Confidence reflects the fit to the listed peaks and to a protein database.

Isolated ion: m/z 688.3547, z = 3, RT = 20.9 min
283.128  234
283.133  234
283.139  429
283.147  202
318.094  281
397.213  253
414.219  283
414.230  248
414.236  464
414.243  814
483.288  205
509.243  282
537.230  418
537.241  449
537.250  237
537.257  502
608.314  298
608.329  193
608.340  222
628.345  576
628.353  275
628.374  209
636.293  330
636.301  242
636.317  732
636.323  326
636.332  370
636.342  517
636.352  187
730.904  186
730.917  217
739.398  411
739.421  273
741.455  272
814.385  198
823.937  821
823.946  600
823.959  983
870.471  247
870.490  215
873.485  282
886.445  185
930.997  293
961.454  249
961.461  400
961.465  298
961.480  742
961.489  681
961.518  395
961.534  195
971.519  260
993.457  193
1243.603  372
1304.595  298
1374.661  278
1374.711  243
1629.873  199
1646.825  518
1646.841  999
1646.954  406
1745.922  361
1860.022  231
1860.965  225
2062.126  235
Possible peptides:
1. DSDVGEYRAVTELGRPVAE (firm, 99%)
Mods: none | Formula: C87H139N25O33 | Matched intensity: 25% | Bonds covered: 9 of 18 | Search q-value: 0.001 | From protein: HLA class II histocompatibility antigen, DR beta 3 chain (HLA-DRB3, P79483) | Protein's organism: Homo sapiens | Residues whose order the peaks leave open: D1-S2, G5-E6, Y7-A9, G14-E19
Peak identities: 318.09 -> b3, 397.21 -> y4-H2O, 628.35 -> y6, 730.90 -> y13²⁺, 741.46 -> y7, 823.94 -> y15²⁺, 870.47 -> y8, 873.49 -> y16²⁺, 931.00 -> y17²⁺, 971.52 -> y9, 993.46 -> b9, 1304.60 -> b12-H2O, 1629.87 -> y15-NH3, 1646.84 -> y15, 1745.92 -> y16, 1860.97 -> y17
Likely interfering peptide: VGGDHAVPLDPGQL, 2+, precursor 687.86. Ions: 414.24 -> y4, 537.25 -> b6, 636.32 -> b7, 739.40 -> y7, 961.48 -> b10, 1243.60 -> b13

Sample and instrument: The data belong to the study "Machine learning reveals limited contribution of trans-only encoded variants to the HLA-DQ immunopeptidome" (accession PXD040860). Organism: Homo sapiens. The sample: run type: fraction series; strain: IHW09075; material: HLA-homozygous B lymphoblastoid cells; medium: RPMI with 15% fetal bovine serum and sodium pyruvate; extract: HLA-DQ-bound peptides (SPVL3 antibody affinity eluate); fraction: RP-HPLC fraction 20. Data were acquired on peptides that had not been treated with a protease. What were the spectra measured on? TripleTOF 5600.